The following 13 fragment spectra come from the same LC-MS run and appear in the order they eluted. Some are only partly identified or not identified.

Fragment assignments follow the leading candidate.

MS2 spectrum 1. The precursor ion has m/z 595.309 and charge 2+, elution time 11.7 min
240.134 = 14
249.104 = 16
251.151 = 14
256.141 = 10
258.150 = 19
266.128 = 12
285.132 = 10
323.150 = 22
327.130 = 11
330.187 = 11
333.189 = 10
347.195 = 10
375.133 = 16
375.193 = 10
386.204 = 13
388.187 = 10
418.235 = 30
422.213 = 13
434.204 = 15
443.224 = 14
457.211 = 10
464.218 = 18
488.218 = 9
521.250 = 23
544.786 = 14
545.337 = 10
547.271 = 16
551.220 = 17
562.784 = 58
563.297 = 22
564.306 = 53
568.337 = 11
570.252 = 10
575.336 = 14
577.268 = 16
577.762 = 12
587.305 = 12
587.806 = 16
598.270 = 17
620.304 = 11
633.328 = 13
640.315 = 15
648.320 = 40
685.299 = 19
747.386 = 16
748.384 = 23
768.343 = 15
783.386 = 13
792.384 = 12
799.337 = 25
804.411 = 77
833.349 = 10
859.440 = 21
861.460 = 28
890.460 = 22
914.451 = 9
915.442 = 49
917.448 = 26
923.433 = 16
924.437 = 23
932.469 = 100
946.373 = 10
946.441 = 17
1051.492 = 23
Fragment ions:
347.195: y3 +AEK
418.235: y4 +A
547.271: y5 +E
648.320: y6 +T
747.386: y7 +V
804.411: y8 +G
932.469: y9 +Q
544.786: y10^2+ +K[Formyl]
258.150: b2 +TK[Formyl]
386.204: b3 +Q
443.224: b4 +G
422.213: b8^2+
914.451: b9 +A
915.442: y9-NH3
240.134: b2-H2O
Likeliest peptide: TK[Formyl]QGVTEAAEK
Estimated confidence: low
Not ruled out: [Formyl]-TKQGVTEAAEK, low
The doubt is over which residue is modified.

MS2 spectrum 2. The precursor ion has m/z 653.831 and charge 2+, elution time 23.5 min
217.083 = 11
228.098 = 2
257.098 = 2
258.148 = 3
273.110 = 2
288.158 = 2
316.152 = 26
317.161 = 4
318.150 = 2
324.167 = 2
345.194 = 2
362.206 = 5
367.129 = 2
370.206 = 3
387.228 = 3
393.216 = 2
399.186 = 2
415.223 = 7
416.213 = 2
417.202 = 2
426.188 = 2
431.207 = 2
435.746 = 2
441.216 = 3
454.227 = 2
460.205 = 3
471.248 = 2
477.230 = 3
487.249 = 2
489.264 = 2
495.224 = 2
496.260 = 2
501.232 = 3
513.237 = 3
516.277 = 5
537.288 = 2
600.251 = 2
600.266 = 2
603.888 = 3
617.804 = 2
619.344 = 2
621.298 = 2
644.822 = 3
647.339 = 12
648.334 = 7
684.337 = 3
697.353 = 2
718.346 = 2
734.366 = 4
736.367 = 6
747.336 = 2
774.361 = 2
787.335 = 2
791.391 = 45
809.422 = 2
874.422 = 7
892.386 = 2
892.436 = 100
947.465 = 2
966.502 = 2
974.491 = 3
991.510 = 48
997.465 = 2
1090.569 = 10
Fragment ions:
362.206: y3 +SQK
477.230: y4 +D
647.339: y6 +GL
324.167: y6^2+
734.366: y7 +S
791.391: y8 +G
892.436: y9 +T
991.510: y10 +V
496.260: y10^2+
1090.569: y11 +V
217.083: b2 +SE
316.152: b3 +V
415.223: b4 +V
258.148: y2-NH3
460.205: y4-NH3
774.361: y8-NH3
874.422: y9-H2O
974.491: y10-NH3
487.249: y10-H2O^2+
537.288: y11-NH3^2+
288.158: a3
387.228: a4
644.822: parent-H2O^2+
Likeliest peptide: SEVVTGSGLDSQK
Estimated confidence: high

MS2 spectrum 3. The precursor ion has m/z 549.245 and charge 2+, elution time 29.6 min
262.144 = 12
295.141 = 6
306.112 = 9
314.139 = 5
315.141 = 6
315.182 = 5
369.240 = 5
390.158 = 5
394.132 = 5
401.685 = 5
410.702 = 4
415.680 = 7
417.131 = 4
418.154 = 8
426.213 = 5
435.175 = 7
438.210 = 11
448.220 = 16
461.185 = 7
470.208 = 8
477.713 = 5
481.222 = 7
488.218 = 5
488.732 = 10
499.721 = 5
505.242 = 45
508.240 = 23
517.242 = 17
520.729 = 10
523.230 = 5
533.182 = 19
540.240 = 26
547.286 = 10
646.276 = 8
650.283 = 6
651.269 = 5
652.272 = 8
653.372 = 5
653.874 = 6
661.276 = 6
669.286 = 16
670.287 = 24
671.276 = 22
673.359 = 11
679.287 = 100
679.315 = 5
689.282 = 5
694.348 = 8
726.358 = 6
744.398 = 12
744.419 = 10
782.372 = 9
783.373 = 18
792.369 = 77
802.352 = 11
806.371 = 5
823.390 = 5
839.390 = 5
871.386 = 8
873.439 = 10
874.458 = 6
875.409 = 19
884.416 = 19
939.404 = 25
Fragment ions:
448.220: y3 +WDK
505.242: y4 +G
679.287: y5 +C[Propionamide]
792.369: y6 +I
939.404: y7 +M[Oxidation]
470.208: y7^2+
520.729: y8^2+ +T
306.112: b3 +GTM[Oxidation]
488.218: y4-NH3
661.276: y5-H2O
875.409: y7-CH4SO
438.210: y7-CH4SO^2+
488.732: y8-CH4SO^2+
517.242: parent-CH4SO^2+
540.240: parent-H2O^2+
418.154: internal-C[Propionamide]GW
435.175: internal-M[Oxidation]IC[Propionamide]
533.182: internal-C[Propionamide]GWD
Likeliest peptide: GTM[Oxidation]IC[Propionamide]GWDK
Estimated confidence: high

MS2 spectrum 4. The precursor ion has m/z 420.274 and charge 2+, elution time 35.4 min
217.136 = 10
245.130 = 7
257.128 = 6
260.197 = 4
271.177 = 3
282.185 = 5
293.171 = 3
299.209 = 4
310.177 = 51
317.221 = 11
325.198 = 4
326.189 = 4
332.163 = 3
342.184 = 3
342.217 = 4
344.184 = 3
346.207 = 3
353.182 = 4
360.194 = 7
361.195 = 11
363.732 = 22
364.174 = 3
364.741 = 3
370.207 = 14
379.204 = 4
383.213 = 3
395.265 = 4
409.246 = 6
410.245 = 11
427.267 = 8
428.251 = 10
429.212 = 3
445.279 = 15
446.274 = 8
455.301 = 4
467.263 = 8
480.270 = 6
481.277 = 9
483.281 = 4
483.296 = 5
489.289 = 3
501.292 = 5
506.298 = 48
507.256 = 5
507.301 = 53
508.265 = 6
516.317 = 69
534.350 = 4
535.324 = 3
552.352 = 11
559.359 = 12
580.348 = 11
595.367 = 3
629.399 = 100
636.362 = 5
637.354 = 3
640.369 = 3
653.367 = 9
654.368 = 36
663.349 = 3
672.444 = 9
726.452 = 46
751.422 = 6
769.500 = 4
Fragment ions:
260.197: y2 +IK
317.221: y3 +G
445.279: y4 +Q
516.317: y5 +A
629.399: y6 +L
726.452: y7 +P
363.732: y7^2+
395.265: b4
580.348: b6 +QG
299.209: y3-H2O
427.267: y4-H2O
428.251: y4-NH3
506.298: b5-NH3
552.352: a6
257.128: internal-AQG
282.185: internal-PLA
370.207: internal-LAQG
410.245: internal-PLAQ
467.263: internal-PLAQG
Likeliest peptide: LPLAQGIK
Estimated confidence: high

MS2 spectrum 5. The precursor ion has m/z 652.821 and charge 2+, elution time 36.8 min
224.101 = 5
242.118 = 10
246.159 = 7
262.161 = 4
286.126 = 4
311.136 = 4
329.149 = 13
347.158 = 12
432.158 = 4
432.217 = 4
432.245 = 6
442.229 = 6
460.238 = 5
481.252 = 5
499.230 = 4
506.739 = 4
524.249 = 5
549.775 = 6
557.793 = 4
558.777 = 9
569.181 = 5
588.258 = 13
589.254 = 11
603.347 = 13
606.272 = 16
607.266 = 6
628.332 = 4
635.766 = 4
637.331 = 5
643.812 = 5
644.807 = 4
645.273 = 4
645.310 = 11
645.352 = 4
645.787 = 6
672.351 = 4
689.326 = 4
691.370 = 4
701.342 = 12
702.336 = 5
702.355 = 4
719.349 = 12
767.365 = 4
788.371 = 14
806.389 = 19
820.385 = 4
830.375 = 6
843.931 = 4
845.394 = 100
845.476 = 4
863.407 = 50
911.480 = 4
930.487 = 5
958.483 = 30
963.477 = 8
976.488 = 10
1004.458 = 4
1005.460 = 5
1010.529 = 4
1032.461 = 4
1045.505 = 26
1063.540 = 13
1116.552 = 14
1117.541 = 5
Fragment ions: none
Likeliest peptide: no peptide assigned

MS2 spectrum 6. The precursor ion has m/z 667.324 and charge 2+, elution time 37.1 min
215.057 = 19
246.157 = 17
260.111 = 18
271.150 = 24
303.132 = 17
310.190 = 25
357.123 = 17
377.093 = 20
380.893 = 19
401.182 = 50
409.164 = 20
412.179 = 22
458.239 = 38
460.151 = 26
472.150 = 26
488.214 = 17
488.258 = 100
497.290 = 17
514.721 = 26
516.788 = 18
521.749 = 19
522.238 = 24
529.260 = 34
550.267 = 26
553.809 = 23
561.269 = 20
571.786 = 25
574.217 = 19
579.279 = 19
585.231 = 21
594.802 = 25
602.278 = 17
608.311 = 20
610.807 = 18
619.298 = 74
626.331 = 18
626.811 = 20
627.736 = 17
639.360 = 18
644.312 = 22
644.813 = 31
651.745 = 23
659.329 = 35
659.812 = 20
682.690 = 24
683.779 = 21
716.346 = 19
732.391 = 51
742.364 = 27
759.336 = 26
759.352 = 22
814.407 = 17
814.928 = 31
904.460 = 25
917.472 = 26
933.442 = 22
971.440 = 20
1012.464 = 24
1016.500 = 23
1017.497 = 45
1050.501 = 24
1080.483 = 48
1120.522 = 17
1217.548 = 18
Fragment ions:
246.157: y2 +AR
488.258: y4 +NQ
619.298: y5 +M
732.391: y6 +L
933.442: y8 +SN
401.182: b3 +[Formyl]-IQM
488.214: b4 +S
602.278: y5-NH3
585.231: b5-NH3
Likeliest peptide: [Formyl]-IQMSNLMNQAR
Estimated confidence: fairly high

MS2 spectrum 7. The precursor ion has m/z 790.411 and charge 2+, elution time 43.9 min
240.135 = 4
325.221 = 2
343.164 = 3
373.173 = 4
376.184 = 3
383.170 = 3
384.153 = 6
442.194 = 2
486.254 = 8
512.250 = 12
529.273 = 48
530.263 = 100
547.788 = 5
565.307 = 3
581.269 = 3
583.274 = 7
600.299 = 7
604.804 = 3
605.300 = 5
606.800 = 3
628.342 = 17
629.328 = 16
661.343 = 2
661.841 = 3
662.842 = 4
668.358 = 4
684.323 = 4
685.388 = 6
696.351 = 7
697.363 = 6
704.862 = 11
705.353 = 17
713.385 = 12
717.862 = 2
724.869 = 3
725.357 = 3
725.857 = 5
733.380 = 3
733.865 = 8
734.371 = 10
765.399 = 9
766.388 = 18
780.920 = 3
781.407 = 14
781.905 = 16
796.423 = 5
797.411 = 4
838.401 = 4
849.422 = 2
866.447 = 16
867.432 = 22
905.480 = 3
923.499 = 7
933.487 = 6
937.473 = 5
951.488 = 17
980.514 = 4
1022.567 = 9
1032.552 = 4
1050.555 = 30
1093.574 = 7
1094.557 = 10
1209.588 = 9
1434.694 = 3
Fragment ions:
376.184: y4
530.263: y6 +PG
629.328: y7 +V
766.388: y8 +H
867.432: y9 +T
980.514: y10 +I
1094.557: y11 +N
547.788: y11^2+
1209.588: y12 +D
605.300: y12^2+
661.841: y13^2+ +L
705.353: y14^2+ +S
733.865: y15^2+ +G
486.254: b5
600.299: b6 +N
713.385: b7 +I
951.488: b9 +TH
1050.555: b10 +V
849.422: y9-H2O
724.869: y15-H2O^2+
725.357: y15-NH3^2+
240.135: b3-H2O
583.274: b6-NH3
696.351: b7-NH3
796.423: b8-H2O
797.411: b8-NH3
933.487: b9-H2O
1032.552: b10-H2O
565.307: b11-H2O^2+
685.388: a7
923.499: a9
1022.567: a10
781.407: parent-H2O^2+
781.905: parent-NH3^2+
343.164: internal-LDN
373.173: internal-GSLD
384.153: internal-PGGGN[Deamidated]
734.371: y15^2+ isotope
Likeliest peptide: IGSLDNITHVPGGGN[Deamidated]K
Estimated confidence: fairly high

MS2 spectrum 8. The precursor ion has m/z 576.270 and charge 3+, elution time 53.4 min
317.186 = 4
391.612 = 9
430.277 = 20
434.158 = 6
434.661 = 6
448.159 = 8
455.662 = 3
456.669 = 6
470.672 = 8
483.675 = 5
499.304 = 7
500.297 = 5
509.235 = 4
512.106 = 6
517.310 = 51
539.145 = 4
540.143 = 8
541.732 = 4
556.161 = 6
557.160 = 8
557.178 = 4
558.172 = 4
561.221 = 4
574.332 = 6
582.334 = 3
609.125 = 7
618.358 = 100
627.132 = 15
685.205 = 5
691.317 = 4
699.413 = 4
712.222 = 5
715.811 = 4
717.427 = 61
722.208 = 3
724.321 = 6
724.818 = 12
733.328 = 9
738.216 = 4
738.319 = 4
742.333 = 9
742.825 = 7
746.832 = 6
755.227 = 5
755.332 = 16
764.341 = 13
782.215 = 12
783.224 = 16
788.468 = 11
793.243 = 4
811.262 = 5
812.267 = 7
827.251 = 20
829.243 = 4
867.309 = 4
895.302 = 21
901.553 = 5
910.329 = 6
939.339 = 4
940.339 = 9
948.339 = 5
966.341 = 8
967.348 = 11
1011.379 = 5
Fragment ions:
430.277: y4
517.310: y5 +S
618.358: y6 +T
717.427: y7 +V
788.468: y8 +A
901.553: y9 +I
939.339: b8
499.304: y5-H2O
699.413: y7-H2O
755.332: y14-NH3^2+
Likeliest peptide: TVEEAENIAVTSGVVR with an iron(III) ion in place of three protons (+52.911 Da) (unlocalised)
Estimated confidence: low

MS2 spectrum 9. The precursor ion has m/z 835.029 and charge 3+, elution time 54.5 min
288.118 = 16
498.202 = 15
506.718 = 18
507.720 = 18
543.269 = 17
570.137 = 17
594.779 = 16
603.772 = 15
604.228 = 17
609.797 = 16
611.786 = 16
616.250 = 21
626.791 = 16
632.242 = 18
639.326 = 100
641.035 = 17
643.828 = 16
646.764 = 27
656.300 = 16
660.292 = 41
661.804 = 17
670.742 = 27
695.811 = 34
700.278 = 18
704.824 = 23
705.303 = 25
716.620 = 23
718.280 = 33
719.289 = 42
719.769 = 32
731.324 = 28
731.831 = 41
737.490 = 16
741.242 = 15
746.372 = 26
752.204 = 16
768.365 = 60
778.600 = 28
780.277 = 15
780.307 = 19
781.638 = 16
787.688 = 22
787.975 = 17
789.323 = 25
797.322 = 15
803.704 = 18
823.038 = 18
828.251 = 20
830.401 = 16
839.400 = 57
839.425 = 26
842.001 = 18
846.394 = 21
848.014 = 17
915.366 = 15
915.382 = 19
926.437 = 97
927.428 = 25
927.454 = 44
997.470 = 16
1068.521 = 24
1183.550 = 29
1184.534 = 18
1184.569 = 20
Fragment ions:
639.326: y5
768.365: y6 +E
839.400: y7 +A
926.437: y8 +S
997.470: y9 +A
1068.521: y10 +A
1183.550: y11 +D
604.228: b11^2+
718.280: b13^2+ +ID
789.323: b15^2+ +AA
915.366: b9-H3PO4
506.718: b10-H3PO4^2+
611.786: b12-H3PO4^2+
704.824: b14-H3PO4^2+
780.307: b15-H2O^2+
288.118: internal-SAE
Likeliest peptide: TATC[Propionamide]HSSSS[Phospho]PPIDAASAEPYGFR
Estimated confidence: very low
Not ruled out: T[Phospho]ATC[Propionamide]HSSSSPPIDAASAEPYGFR, very low; TATC[Propionamide]HSSS[Phospho]SPPIDAASAEPYGFR, very low; TATC[Propionamide]HS[Phospho]SSSPPIDAASAEPYGFR, very low
The doubt is over which residue is modified.

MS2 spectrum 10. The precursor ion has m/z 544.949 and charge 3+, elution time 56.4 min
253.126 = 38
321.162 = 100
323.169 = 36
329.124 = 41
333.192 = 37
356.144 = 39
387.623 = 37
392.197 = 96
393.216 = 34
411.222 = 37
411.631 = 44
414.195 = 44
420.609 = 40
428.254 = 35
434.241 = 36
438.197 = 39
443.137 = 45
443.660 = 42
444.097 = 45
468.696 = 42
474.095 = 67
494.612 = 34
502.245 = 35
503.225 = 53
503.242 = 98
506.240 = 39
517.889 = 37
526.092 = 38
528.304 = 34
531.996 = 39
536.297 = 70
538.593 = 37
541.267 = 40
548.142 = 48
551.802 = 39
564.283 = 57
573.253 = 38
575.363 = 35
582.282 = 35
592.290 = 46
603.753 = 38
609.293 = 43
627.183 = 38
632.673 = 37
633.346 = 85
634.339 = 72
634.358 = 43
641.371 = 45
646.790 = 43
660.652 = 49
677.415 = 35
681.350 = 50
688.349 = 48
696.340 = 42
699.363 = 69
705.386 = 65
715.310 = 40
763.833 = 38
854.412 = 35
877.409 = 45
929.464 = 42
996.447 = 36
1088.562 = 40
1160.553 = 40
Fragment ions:
321.162: y2 +C[Propionamide]K
392.197: y3 +A
633.346: y5 +IQ
699.363: b7
929.464: b9 +TE
502.245: y4-H2O
503.225: y4-NH3
1160.553: y11-NH3
582.282: b6-H2O
681.350: b7-H2O
Likeliest peptide: VN[Deamidated]QIGSVTEAIQAC[Propionamide]K
Estimated confidence: very low

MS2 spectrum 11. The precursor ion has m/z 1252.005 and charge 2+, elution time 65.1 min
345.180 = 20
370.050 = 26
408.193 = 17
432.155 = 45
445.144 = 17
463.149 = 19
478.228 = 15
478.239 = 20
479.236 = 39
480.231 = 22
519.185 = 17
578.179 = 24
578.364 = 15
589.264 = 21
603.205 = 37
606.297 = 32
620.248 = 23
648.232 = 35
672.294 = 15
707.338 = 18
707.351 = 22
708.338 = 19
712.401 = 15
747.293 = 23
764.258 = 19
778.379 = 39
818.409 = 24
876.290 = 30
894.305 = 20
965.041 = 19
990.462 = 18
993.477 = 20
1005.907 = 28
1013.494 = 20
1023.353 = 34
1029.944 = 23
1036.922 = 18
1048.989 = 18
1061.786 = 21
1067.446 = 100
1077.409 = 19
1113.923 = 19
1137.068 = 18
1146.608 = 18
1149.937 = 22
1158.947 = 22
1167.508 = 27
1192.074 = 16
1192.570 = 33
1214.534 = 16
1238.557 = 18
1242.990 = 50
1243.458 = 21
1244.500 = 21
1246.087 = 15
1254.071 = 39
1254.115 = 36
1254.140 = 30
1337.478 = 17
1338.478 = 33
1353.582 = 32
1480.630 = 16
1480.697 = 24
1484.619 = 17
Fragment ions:
478.228: y4
606.297: y5 +Q
707.338: y6 +T
778.379: y7 +A
1067.446: y9 +DC[Propionamide]
1480.630: y13
1158.947: y20^2+
432.155: b4
519.185: b5 +S
648.232: b6 +E
894.305: b8 +DM
589.264: y5-NH3
1149.937: y20-H2O^2+
876.290: b8-H2O
1242.990: parent-NH3^2+
463.149: internal-DMSE
708.338: y6 isotope
Likeliest peptide: NADMSEDMQQDAVDC[Propionamide]ATQAMEK as its M+1 isotope
Estimated confidence: medium
Not ruled out: NADMSEDMQ[Deamidated]QDAVDC[Propionamide]ATQAMEK, very low
The 1 Da shift has two readings: isotope or deamidation.

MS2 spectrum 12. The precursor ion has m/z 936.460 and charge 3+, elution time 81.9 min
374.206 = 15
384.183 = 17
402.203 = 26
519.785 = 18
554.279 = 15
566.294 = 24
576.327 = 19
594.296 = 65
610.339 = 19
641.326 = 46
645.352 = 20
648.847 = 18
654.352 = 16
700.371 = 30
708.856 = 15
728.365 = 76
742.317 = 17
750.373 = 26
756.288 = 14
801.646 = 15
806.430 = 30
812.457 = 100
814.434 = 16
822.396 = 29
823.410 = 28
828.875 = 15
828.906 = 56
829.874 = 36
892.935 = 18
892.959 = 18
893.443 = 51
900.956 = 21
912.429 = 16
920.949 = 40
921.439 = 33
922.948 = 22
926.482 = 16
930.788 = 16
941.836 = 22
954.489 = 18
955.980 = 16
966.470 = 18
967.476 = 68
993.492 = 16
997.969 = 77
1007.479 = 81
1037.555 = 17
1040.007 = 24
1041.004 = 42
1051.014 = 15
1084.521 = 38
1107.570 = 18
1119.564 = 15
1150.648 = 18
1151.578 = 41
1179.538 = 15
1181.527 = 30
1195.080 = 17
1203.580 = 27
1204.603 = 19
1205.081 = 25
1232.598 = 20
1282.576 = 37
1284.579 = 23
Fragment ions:
594.296: y6
822.396: y8 +DI
893.443: y9 +A
1007.479: y11 +GG
1181.527: y12 +C[Propionamide]
1282.576: y13 +T
828.875: y16^2+ +C[Propionamide]SL
920.949: y18^2+ +AI
997.969: y20^2+ +PG
812.457: b7
1037.555: b10 +PGA
1150.648: b11 +I
912.429: y18-NH3^2+
Likeliest peptide: VLEDNKLPGAIC[Propionamide]SLTC[Propionamide]GGADIGTAM[Oxidation]AK as its M+1 isotope
Estimated confidence: fairly high

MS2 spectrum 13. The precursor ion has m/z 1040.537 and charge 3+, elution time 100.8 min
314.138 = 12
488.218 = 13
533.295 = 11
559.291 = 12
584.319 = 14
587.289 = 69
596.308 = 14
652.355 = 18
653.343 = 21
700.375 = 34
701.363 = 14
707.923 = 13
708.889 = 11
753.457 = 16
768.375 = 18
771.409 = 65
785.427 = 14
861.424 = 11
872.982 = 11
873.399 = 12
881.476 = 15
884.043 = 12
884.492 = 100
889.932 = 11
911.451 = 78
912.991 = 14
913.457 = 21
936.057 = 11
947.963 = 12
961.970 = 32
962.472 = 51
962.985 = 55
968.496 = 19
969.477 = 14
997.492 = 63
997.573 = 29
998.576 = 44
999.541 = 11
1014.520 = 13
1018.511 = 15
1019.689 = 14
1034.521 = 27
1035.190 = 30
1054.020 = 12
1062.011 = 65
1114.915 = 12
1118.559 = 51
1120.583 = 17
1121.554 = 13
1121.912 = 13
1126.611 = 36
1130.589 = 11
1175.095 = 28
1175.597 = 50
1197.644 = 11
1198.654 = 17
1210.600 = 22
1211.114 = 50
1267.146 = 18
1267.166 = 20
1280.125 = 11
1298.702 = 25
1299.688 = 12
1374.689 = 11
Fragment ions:
653.343: y6
768.375: y7 +N[Deamidated]
881.476: y8 +L
968.496: y9 +S
911.451: y17^2+
961.970: y18^2+ +T
997.492: y19^2+ +A
1062.011: y20^2+ +E
1118.559: y21^2+ +L
1175.095: y22^2+ +L
1210.600: y23^2+ +A
1267.166: y24^2+ +I
488.218: b5
587.289: b6 +V
700.375: b7 +I
771.409: b8 +A
884.492: b9 +L
997.573: b10 +L
1126.611: b11 +E
1197.644: b12 +A
1298.702: b13 +T
559.291: a6
1034.521: parent-H2O^3+
314.138: internal-TPD
962.472: y18^2+ isotope
1175.597: y22^2+ isotope
1198.654: b12 isotope
Likeliest peptide: MGVEAVIALLEATPDTPAC[Propionamide]VVSLN[Deamidated]GNHAVR
Estimated confidence: fairly high

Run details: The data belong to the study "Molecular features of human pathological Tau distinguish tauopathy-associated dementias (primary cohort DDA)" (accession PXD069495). Source organism: Homo sapiens. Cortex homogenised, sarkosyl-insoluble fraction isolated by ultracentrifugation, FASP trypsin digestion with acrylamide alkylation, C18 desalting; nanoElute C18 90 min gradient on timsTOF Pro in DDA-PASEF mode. Recorded for this sample: material: cerebral cortex; clinical group: Alzheimer disease; extract: sarkosyl-insoluble fraction. Proteins were cut into peptides with trypsin. The instrument was timsTOF Pro.